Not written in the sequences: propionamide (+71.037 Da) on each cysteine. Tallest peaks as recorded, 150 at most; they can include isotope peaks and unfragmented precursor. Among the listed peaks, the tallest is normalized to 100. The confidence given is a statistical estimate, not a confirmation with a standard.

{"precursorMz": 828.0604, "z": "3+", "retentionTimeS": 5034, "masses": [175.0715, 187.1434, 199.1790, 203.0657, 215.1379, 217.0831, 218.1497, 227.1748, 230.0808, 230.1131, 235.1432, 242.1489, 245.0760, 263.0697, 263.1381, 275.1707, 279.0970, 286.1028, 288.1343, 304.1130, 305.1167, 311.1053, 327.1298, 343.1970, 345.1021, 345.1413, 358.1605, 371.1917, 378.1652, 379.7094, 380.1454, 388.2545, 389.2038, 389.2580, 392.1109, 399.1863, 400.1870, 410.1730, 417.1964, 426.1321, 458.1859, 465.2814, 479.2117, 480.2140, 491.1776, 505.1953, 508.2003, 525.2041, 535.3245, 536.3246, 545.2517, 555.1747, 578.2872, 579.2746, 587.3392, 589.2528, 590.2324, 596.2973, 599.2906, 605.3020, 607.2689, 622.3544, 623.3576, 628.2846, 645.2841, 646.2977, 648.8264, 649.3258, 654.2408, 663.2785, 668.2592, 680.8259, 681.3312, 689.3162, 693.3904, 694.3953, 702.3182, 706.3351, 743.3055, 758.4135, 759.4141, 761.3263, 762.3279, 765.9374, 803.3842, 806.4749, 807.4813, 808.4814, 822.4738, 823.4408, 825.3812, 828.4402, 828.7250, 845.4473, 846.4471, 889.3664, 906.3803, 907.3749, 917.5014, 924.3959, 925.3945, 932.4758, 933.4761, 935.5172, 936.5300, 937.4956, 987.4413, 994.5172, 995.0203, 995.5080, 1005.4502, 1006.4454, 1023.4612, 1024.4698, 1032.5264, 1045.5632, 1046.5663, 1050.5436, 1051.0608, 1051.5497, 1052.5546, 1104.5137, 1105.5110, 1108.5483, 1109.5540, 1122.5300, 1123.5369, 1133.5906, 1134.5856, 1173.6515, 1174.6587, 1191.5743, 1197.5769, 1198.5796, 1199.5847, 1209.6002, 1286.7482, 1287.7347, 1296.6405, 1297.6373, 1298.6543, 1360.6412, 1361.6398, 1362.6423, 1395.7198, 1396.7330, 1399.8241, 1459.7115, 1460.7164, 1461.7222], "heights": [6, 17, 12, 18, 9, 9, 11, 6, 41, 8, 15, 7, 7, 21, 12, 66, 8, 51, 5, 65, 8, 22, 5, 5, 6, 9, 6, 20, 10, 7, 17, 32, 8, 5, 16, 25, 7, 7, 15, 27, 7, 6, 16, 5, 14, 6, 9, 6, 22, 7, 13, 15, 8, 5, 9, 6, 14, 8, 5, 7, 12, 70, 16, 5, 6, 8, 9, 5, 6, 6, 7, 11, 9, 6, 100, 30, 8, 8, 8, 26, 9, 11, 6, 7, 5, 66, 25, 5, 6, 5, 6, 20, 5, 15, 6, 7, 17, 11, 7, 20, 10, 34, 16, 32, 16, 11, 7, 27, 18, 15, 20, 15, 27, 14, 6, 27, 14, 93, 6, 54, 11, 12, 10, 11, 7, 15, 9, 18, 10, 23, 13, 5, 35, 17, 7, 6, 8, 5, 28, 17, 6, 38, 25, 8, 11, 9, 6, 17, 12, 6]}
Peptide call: SDTIQTDYVVYM[+15.9949]DELASFIGAK (0.99)
Mods: oxidation on M12; Chemical formula: C110H168N24O39S; Calculated monoisotopic mass: 2481.1621 Da; Matched intensity: 70%; Cleavages seen: 19 of 21; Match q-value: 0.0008; Protein match: Flavin-containing monooxygenase 3 (FMO3, Q8HYJ9); Protein positions: 423-444; Measured neutral mass: 2481.159 Da; Order taken from the database: S1-D2, A21-K22
Marked peaks:
175.07: a_2
187.14: internal TI-28
203.07: b_2
215.14: internal TI
217.08: internal DT
218.15: y_2
230.11: internal QT
235.14: internal YV-28
242.15: internal IQ
245.08: internal DE
263.07: internal M[+15.9949]D
263.14: internal YV
275.17: y_3
279.10: internal DY
286.10: b_3-18
304.11: b_3
305.12: b_3 iso1
311.11: internal YM[+15.9949]
327.13: internal QTD-18
343.20: internal TIQ
345.14: internal QTD
358.16: internal DEL
378.17: internal DYV
380.15: internal TDY
388.25: y_4
389.20: a_4
389.26: y_4 iso1
392.11: internal M[+15.9949]DE
399.19: b_4-18
400.19: b_4-18 iso1
410.17: internal VYM[+15.9949]
417.20: b_4
426.13: internal YM[+15.9949]D
479.21: internal TDYV
480.21: internal TDYV iso1
505.20: internal M[+15.9949]DEL
508.20: internal QTDY
525.20: internal VYM[+15.9949]D
535.32: y_5
536.32: y_5 iso1
545.25: b_5
555.17: internal YM[+15.9949]DE
599.29: y_11^2
622.35: y_6
623.36: y_6 iso1
646.30: b_6
648.83: y_12-64^2
649.33: y_12-64^2 iso1
680.83: y_12^2
681.33: y_12^2 iso1
693.39: y_7
694.40: y_7 iso1
761.33: b_7
762.33: b_7 iso1
806.47: y_8
807.48: y_8 iso1
808.48: y_8 iso2
906.38: b_8-18
917.50: y_9-18
924.40: b_8
925.39: b_8 iso1
935.52: y_9
1005.45: b_9-18
1006.45: b_9-18 iso1
1023.46: b_9
1024.47: b_9 iso1
1032.53: y_10-18
1050.54: y_10
1051.55: y_10 iso1
1052.55: y_10 iso2
1104.51: b_10-18
1105.51: b_10-18 iso1
1122.53: b_10
1123.54: b_10 iso1
1197.58: y_11
1198.58: y_11 iso1
1199.58: y_11 iso2
1296.64: y_12-64
1297.64: y_12-64 iso1
1360.64: y_12
1361.64: y_12 iso1
1362.64: y_12 iso2
1395.72: y_13-64
1396.73: y_13-64 iso1
1459.71: y_13
1460.72: y_13 iso1
1461.72: y_13 iso2

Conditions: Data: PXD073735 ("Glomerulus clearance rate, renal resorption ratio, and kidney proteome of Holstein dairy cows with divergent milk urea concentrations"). Sample species: Bos taurus. Digest: trypsin. Spectra from Q Exactive HF.